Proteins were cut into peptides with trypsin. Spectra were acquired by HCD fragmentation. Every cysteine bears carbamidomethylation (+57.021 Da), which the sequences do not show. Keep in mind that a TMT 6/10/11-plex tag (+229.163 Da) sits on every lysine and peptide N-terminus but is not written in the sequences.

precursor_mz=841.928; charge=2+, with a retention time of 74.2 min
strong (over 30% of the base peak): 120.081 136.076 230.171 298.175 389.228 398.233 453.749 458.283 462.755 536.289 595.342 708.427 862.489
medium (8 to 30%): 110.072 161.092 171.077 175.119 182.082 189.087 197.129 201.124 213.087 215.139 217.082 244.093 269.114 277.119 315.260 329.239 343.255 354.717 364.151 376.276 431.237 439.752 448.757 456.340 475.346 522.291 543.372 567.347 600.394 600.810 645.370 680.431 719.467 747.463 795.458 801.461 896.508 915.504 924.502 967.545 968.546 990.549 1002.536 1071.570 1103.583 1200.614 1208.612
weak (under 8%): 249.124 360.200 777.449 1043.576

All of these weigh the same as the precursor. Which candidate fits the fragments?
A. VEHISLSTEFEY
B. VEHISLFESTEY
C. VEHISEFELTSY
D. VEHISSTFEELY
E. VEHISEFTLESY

Answer C: VEHISEFELTSY. How many b and y ions match? 6 for A, 6 for B, 13 for C, 6 for D and 11 for E.

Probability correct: 0.99
Peaks accounted for: b3 at 595.342; b6 2+ at 462.755; imm. F at 120.081; cleaved tag at 230.171; b6-H2O 2+ at 453.749; b4 at 708.427; b2 at 458.283; imm. Y at 136.076; b7 2+ at 536.289; b6 at 924.502; b8 2+ at 600.810; imm. H at 110.072; SE internal at 217.082; EF internal at 277.119; a3 at 567.347; TS internal at 189.087; TS-CO internal at 161.092; y2 at 269.114; y1 at 182.082; b5 at 795.458; b8 at 1200.614; LT internal at 215.139; b7 at 1071.570; IS internal at 201.124; LT-H2O internal at 197.129; b1 at 329.239; SEF internal at 364.151; a4 at 680.431; a6 at 896.508; TS-H2O internal at 171.077; EF-CO internal at 249.124; a7 at 1043.576; b5-H2O at 777.449